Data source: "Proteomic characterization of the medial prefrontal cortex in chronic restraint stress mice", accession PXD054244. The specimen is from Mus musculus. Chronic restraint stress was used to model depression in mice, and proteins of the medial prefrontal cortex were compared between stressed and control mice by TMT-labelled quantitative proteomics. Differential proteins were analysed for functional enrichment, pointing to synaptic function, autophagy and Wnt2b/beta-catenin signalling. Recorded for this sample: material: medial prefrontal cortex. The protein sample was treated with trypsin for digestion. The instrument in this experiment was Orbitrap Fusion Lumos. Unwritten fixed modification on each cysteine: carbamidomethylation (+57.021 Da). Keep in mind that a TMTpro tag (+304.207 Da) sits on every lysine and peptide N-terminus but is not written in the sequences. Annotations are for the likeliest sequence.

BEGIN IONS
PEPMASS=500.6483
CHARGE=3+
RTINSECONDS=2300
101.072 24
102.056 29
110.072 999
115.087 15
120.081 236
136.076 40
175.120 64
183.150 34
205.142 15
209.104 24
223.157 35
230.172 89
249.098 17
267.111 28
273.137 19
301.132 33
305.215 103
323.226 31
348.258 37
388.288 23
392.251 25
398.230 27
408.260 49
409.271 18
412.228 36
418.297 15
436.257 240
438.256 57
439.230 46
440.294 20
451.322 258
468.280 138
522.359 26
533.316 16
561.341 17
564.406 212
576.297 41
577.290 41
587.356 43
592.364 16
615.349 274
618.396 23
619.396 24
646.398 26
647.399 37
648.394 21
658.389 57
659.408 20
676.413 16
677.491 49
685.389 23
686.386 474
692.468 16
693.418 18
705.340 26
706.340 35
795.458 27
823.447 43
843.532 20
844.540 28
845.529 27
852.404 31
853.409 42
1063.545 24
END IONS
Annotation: 110.072: imm(H) | 120.081: imm(F) | 136.076: imm(Y) | 209.104: AH internal | 305.215: tag ion | 412.228: b4++ | 451.322: y1 | 468.280: b1 | 564.406: y2 | 587.356: a2 | 615.349: b2 | 658.389: a3 | 677.491: y3 | 686.386: b3 | 823.447: b4
Call: YFAHIIK (confident)
Modifications: only the fixed ones
Formula: C61[13C]14H116N12[15N]4O15
Theoretical neutral mass: 1498.9157 Da
Precursor error: +4.9 ppm
Protein: AMP deaminase 2 (Ampd2, Q9DBT5)